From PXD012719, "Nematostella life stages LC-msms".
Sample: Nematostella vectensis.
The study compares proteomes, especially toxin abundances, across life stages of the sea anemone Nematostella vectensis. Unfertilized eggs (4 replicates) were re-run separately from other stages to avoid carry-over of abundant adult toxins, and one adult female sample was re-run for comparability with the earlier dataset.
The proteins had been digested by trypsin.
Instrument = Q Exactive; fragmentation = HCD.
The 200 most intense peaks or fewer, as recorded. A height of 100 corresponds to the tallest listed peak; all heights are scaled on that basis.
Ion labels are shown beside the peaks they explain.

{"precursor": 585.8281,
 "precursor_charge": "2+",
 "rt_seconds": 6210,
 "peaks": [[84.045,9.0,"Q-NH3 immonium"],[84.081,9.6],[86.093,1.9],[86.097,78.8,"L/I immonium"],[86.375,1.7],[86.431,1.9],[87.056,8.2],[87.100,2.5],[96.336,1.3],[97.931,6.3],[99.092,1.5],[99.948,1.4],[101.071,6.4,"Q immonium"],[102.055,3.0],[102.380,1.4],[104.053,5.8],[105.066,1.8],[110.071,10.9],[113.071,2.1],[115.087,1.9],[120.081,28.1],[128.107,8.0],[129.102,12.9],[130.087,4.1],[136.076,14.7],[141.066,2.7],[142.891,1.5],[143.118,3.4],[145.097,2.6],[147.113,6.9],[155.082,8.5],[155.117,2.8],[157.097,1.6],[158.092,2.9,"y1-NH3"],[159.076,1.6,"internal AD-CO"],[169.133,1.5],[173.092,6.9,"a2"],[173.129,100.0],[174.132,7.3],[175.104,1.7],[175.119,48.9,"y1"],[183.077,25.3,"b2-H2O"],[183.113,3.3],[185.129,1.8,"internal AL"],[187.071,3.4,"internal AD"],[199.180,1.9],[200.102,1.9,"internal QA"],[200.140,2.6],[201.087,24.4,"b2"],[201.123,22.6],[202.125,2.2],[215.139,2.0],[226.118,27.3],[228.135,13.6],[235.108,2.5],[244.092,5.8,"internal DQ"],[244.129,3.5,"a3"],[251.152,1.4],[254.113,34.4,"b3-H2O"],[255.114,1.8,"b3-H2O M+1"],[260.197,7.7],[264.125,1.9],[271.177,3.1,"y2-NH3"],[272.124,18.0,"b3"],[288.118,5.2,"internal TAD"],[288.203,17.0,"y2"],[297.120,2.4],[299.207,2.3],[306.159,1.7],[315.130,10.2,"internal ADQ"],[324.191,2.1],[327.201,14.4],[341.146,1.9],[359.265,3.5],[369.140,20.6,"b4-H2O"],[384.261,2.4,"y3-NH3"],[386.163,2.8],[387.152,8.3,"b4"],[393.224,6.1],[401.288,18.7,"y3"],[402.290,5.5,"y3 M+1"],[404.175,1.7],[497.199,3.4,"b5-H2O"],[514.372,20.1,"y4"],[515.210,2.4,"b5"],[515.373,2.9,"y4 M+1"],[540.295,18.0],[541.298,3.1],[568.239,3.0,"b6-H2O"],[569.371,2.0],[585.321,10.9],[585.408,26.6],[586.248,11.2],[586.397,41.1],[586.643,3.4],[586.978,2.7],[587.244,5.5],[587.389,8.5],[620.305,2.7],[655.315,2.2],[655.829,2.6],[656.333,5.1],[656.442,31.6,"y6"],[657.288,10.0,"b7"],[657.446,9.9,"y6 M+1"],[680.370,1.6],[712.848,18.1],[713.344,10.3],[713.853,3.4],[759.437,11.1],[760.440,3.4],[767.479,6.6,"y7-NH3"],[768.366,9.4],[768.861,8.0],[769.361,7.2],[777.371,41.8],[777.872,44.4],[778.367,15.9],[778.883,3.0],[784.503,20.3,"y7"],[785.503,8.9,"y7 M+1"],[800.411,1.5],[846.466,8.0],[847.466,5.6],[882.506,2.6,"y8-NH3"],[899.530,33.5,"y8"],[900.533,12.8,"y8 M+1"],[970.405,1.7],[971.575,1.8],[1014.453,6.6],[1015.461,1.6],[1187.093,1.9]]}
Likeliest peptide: (ac)-GTADQAALLLR (99%)
Calculated monoisotopic mass: 1169.6404 Da | Intensity explained: 42% | Observed mass: 1169.642 Da | Order not shown by the fragments: G1-T2